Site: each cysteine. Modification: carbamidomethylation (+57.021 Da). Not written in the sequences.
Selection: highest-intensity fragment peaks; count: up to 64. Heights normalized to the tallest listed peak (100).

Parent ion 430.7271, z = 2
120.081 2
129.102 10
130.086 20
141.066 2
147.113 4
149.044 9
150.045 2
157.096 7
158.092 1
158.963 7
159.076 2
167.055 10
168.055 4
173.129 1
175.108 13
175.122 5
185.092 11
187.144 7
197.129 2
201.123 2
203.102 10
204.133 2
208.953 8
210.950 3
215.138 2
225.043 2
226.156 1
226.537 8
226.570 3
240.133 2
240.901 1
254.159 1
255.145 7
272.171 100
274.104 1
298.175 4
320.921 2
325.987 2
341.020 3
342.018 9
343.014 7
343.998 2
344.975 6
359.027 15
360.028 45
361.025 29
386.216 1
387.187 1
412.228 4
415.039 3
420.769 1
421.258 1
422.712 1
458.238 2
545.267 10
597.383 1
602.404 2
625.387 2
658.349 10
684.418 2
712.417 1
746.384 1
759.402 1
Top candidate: TTLSADPR
Confidence: 0.99
Chemical formula: C35H61N11O14; Mass error: -0.3 ppm; Bonds covered: 6 of 7; Precursor neutral mass: 859.440 Da; Order not fixed by the main ion series: A5-D6
Labelled peaks:
272.171,y2
175.108,a2
185.092,b2-18
203.102,b2
545.267,y5
658.349,y6
255.145,y2-17
175.122,y1
298.175,b3-18
458.238,y4
254.159,y2-18
387.187,internal LSAD
759.402,y7
158.092,y1-17
274.104,internal SAD

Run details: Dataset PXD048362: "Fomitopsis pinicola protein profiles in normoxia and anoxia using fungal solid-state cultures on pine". The sample material stems from Fomitopsis pinicola. Protein digestion was performed with trypsin. The mass spectrometer was Orbitrap Exploris 480.